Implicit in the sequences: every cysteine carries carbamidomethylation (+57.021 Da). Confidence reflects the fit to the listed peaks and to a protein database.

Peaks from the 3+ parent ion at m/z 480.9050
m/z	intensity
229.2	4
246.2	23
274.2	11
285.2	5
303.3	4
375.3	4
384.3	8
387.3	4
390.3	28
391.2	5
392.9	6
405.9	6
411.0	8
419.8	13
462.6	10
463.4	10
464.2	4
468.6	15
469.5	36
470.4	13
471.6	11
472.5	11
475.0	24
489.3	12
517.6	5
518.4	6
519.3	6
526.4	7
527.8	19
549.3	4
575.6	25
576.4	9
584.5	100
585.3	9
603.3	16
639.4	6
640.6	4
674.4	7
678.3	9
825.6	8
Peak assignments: 303.3 = y2, 390.3 = y3, 489.3 = y4, 603.3 = y5, 674.4 = y6, 527.8 = y9++, 584.5 = y10++, 274.2 = b2, 387.3 = b3, 639.4 = b5, 384.3 = b6++, 419.8 = b7++, 526.4 = b9++, 285.2 = y2-H2O, 375.3 = b6-H2O++, 246.2 = a2, 475.0 = parent-H2O+++, 391.2 = y3 isotope
Sequences that fit:
- CLLDHQANVSQR, probability 99%
Backbone bonds with an ion: 8 of 11; Residues whose order the peaks leave open: C1-L2, D4-H5, Q11-R12

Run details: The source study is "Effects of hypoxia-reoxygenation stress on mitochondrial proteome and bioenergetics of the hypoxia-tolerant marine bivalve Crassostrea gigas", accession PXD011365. Species of origin: Magallana gigas. Experimental condition: material: gill mitochondria; extract: phosphoprotein-enriched mitochondrial proteins. Digestion protease: trypsin. Fragments were measured at unit resolution, so match them within 0.5 m/z.